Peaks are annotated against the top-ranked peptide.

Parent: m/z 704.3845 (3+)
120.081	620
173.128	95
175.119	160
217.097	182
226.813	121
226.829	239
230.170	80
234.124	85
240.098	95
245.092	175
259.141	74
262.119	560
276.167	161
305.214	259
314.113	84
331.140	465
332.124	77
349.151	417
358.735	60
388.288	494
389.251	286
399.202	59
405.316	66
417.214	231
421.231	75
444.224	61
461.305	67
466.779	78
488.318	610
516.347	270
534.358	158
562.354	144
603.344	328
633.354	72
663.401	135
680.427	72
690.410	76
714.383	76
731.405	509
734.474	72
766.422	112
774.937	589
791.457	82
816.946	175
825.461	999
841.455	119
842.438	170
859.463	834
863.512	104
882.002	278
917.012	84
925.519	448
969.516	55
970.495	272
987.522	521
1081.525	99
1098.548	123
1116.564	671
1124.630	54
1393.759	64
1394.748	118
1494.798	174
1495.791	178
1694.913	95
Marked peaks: 175.119 = y(1); 276.167 = y(2); 389.251 = y(3); 488.318 = y(4); 603.344 = y(5); 731.405 = y(6); 859.463 = y(7); 987.522 = y(8); 1116.564 = y(9); 774.937 = y(10)++; 825.461 = y(11)++; 882.002 = y(12)++; 925.519 = y(13)++; 262.119 = b(2); 349.151 = b(3); 1124.630 = b(7); 259.141 = y(2)-NH3; 714.383 = y(6)-NH3; 841.455 = y(7)-H2O; 842.438 = y(7)-NH3; 421.231 = y(7)-H2O++; 969.516 = y(8)-H2O; 970.495 = y(8)-NH3; 1098.548 = y(9)-H2O; 766.422 = y(10)-NH3++; 816.946 = y(11)-NH3++; 917.012 = y(13)-NH3++; 245.092 = b(2)-NH3; 331.140 = b(3)-H2O; 332.124 = b(3)-NH3; 444.224 = b(4)-H2O; 234.124 = a(2); 516.347 = TK(tmtpro)-H2O internal; 534.358 = TK(tmtpro) internal; 562.354 = K(tmtpro)E internal; 663.401 = TK(tmtpro)E internal; 690.410 = K(tmtpro)EQ internal; 734.474 = SLTK(tmtpro) internal; 791.457 = TK(tmtpro)EQ internal; 120.081 = immonium F; 305.214 = tag ion
Best hit: FNSLTK(tmtpro)EQQQDVITR
Posterior probability: 0.99
Alternative assignments: none
Modified residues: a TMTpro tag on K6 | Elemental formula: C85[13C]7H152N24[15N]2O30 | Calculated mass: 2110.1343 Da | Matched intensity: 80% | Bonds covered: 13 of 14 | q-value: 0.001 | Neutral mass: 2110.132 Da

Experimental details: Protein cleavage by trypsin. Acquired on Orbitrap Fusion Lumos.